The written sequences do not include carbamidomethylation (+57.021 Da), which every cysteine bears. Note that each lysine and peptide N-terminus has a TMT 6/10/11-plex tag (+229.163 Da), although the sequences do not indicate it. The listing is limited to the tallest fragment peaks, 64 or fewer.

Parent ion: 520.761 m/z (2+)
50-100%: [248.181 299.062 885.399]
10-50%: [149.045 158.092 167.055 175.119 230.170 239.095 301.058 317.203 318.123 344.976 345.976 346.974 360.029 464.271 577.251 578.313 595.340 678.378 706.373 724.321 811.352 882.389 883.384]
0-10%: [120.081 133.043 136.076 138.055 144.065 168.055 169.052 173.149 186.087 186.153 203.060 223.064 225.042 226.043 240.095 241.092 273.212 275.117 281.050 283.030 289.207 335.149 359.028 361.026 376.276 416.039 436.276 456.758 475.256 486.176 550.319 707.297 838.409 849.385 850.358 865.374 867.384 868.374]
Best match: SFGGQCR, 95%
PTMs: only the fixed ones | Formula: C40[13C]4H70N13[15N]O13S | Calculated monoisotopic mass: 1039.5072 Da | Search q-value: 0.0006 | Order taken from the database: none
Fragment ions: 120.081 = immonium F; 133.043 = immonium C(cam); 158.092 = y1-17; 175.119 = y1; 230.170 = cleaved tag; 289.207 = a1; 317.203 = b1; 318.123 = y2-17; 335.149 = y2; 436.276 = a2; 464.271 = b2; 550.319 = a4; 577.251 = y5; 578.313 = b4; 678.378 = a5; 706.373 = b5; 707.297 = y6-17; 724.321 = y6; 849.385 = b6-17

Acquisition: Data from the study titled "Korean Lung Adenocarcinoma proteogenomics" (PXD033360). Sample species: Homo sapiens. The sample: material: lung tissue; clinical group: never-smoker lung adenocarcinoma without EGFR or ALK alteration; extract: tryptic peptides, high-pH reversed-phase fraction, global proteome; fraction: 18. Peptides were produced with trypsin as the protease. Fragmentation was carried out by HCD, with Q Exactive as the instrument.